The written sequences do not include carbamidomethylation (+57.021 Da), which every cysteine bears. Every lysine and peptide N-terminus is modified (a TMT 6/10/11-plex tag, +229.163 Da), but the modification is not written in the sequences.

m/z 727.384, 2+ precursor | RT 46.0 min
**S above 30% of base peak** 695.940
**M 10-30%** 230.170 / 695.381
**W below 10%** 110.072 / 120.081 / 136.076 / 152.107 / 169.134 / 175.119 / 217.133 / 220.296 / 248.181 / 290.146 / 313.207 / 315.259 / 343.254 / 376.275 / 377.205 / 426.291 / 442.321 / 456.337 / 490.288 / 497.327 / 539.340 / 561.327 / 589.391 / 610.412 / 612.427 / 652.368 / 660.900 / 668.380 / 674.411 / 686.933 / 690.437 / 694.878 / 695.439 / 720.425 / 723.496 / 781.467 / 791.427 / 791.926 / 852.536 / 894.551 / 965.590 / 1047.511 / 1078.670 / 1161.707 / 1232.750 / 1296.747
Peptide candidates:
1) ILGVFEM[Oxidation]EDR | 90%
Molecular formula: C61[13C]4H105N14[15N]O20S
Calculated mass: 1452.7486 Da
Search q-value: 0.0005
From protein: ParB/Sulfiredoxin domain-containing protein (E8L03_15305, A0ABX6NI30)
Measured neutral mass: 1452.753 Da
Residues whose order the peaks leave open: G3-V4, F5-E8
Explained peaks: 695.381 -> prec-CH4SO++ | 230.170 -> intact tag | 175.119 -> y1+ | 343.254 -> b1+ | 290.146 -> y2+ | 120.081 -> immonium F | 315.259 -> a1+ | 612.427 -> b4+ | 456.337 -> b2+ | 1047.511 -> y9-CH4SO+
Apparently also in the isolation window: M[Oxidation]LAILEYK (2+, m/z 727.94): 376.275 -> y1+ | 490.288 -> b2+ | 539.340 -> y2+ | 561.327 -> b3+ | 668.380 -> y3+ | 674.411 -> b4+ | 781.467 -> y4+ | 894.551 -> y5+ | 965.590 -> y6+ | 1078.670 -> y7+

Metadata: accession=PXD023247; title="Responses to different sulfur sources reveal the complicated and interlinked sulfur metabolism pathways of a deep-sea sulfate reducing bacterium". The sample analysed here came from Oceanidesulfovibrio marinus. Sample details: run type: fraction series; strain: CS1; material: cells. Protease used: trypsin. MS/MS on Q Exactive Plus, fragmentation by HCD.